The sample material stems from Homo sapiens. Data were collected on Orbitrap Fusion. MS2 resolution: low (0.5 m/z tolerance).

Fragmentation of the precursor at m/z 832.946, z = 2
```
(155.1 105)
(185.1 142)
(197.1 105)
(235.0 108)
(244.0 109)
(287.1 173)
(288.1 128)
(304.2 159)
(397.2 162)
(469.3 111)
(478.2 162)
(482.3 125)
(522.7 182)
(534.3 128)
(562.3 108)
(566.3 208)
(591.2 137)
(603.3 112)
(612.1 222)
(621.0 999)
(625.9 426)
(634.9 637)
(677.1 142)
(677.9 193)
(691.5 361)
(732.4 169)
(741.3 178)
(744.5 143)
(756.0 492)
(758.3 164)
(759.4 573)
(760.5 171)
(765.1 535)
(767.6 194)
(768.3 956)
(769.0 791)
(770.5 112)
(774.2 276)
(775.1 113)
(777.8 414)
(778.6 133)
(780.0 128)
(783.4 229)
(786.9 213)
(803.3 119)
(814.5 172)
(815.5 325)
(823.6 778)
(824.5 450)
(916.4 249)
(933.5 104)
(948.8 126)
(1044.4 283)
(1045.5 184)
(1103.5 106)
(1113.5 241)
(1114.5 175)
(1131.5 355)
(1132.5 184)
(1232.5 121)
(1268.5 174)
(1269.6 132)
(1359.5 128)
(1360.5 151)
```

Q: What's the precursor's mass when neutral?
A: Taking the proton mass 1.00728 off the m/z and then multiplying by 2 gives 1663.877 Da.

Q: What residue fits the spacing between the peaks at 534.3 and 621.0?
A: Taking the difference yields 86.7, in agreement with serine (S), residue mass 87.0.

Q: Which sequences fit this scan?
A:
1. HR(+10)EEVAALQSHIEK(+8) | near certain

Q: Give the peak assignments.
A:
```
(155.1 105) [y1]
(185.1 142) [?]
(197.1 105) [?]
(235.0 108) [?]
(244.0 109) [?]
(287.1 173) [b2-NH3]
(288.1 128) [?]
(304.2 159) [b2]
(397.2 162) [y3]
(469.3 111) [?]
(478.2 162) [?]
(482.3 125) [?]
(522.7 182) [?]
(534.3 128) [y4]
(562.3 108) [b4]
(566.3 208) [b10^2]
(591.2 137) [?]
(603.3 112) [y5-H2O]
(612.1 222) [?]
(621.0 999) [y5]
(625.9 426) [?]
(634.9 637) [b11^2]
(677.1 142) [?]
(677.9 193) [?]
(691.5 361) [b12^2]
(732.4 169) [b6]
(741.3 178) [?]
(744.5 143) [?]
(756.0 492) [b13^2]
(758.3 164) [?]
(759.4 573) [?]
(760.5 171) [?]
(765.1 535) [?]
(767.6 194) [?]
(768.3 956) [?]
(769.0 791) [?]
(770.5 112) [?]
(774.2 276) [?]
(775.1 113) [?]
(777.8 414) [?]
(778.6 133) [?]
(780.0 128) [?]
(783.4 229) [?]
(786.9 213) [?]
(803.3 119) [b7]
(814.5 172) [?]
(815.5 325) [?]
(823.6 778) [parent-H2O^2]
(824.5 450) [?]
(916.4 249) [b8]
(933.5 104) [y8]
(948.8 126) [?]
(1044.4 283) [b9]
(1045.5 184) [b9 isotope]
(1103.5 106) [y10]
(1113.5 241) [b10-H2O]
(1114.5 175) [?]
(1131.5 355) [b10]
(1132.5 184) [b10 isotope]
(1232.5 121) [y11]
(1268.5 174) [b11]
(1269.6 132) [b11 isotope]
(1359.5 128) [?]
(1360.5 151) [?]
```

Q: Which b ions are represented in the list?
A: b2, b4, b6, b7, b8, b9, b10, b11, b12 and b13.

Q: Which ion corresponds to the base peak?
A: m/z 621.0 is due to y5, that is, the last 5 residues (SHIEK), charge 1+.

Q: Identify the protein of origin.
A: GRIP and coiled-coil domain-containing protein 1 (GCC1, Q96CN9), residues 695 to 708.